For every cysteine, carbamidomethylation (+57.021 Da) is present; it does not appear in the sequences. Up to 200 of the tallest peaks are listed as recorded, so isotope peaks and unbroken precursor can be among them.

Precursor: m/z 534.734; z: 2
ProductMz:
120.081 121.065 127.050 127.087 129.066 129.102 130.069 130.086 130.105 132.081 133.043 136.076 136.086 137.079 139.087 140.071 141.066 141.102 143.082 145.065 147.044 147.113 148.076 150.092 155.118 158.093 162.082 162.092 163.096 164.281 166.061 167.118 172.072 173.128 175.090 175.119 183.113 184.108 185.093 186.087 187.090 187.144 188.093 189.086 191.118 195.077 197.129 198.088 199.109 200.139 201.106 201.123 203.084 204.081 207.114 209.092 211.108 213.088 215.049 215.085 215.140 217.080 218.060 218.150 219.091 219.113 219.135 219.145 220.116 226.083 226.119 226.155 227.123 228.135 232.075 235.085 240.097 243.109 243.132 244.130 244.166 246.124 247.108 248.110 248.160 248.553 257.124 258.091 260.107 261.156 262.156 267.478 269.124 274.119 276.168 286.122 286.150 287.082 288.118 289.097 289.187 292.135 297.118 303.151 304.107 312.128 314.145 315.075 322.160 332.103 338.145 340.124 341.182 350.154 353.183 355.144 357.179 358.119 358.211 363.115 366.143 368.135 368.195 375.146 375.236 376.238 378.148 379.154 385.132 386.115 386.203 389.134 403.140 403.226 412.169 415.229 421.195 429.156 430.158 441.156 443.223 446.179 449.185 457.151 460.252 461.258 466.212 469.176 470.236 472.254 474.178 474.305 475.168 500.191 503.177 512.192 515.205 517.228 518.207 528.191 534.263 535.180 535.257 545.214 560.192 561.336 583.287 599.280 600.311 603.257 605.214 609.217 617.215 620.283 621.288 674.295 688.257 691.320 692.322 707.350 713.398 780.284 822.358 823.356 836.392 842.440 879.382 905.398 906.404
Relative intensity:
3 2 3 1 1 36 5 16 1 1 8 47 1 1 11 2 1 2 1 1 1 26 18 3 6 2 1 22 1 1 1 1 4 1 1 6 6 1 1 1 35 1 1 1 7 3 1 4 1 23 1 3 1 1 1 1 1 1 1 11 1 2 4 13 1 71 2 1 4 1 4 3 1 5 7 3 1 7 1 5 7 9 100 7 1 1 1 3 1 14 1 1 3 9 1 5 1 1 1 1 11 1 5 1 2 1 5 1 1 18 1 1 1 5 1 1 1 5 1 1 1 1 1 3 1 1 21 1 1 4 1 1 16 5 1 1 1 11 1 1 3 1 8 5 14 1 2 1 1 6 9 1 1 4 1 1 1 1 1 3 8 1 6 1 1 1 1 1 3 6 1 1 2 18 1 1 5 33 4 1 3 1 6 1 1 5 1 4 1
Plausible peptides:
1. [Delta:H(2)C(2)]-YGMACGNAAK (high, 90%)
Modifications: an acetaldehyde adduct on the N-terminus
Matched intensity: 61%
Precursor neutral mass: 1067.453 Da
Stretches of unproven order: none
Assigned peaks:
- 247.108: b2
- 219.113: a2
- 136.076: immonium Y
- 129.102: y1-H2O
- 691.320: y7
- 147.113: y1
- 200.139: y2-H2O
- 162.092: a1
- 378.148: b3
- 620.283: y6
- 332.103: int(CGN)
- 403.140: int(ACGN)
- 130.086: y1-NH3
- 460.252: y5
- 218.150: y2
- 289.187: y3
- 133.043: immonium C(cam)
- 449.185: b4
- 243.109: int(GNA)
- 248.110: b2 13C
- 232.075: int(AC)
- 603.257: y6-NH3
- 822.358: y8
- 350.154: a3
- 314.145: int(GNAA)
- 403.226: y4
- 692.322: y7 13C
- 220.116: a2 13C
- 172.072: int(GN)
- 218.060: int(CG)
- 201.123: y2-NH3
- 443.223: y5-NH3
- 158.093: int(NA-CO)
- 289.097: int(ACG)
- 879.382: y9
- 609.217: b5
- 621.288: y6 13C
- 137.079: immonium Y 13C
- 674.295: y7-NH3
- 186.087: int(NA)
- 363.115: int(MAC)
- 461.258: y5 13C
- 386.203: y4-NH3
- 175.090: int(MA-CO)
- 204.081: int(AC-CO)
- 379.154: b3 13C
- 257.124: int(NAA)
- 203.084: int(MA)
- 130.105: y1-H2O 13C
- 823.356: y8 13C
- 780.284: b7
- 163.096: a1 13C
- 143.082: int(AA)
- 260.107: int(GMA)

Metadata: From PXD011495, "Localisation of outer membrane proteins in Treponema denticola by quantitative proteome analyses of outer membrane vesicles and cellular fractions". In terms of species, the sample is from Treponema denticola ATCC 35405. The sample: strain: ATCC 35405. Enzyme used for proteolysis: trypsin. Setup: Q Exactive, HCD.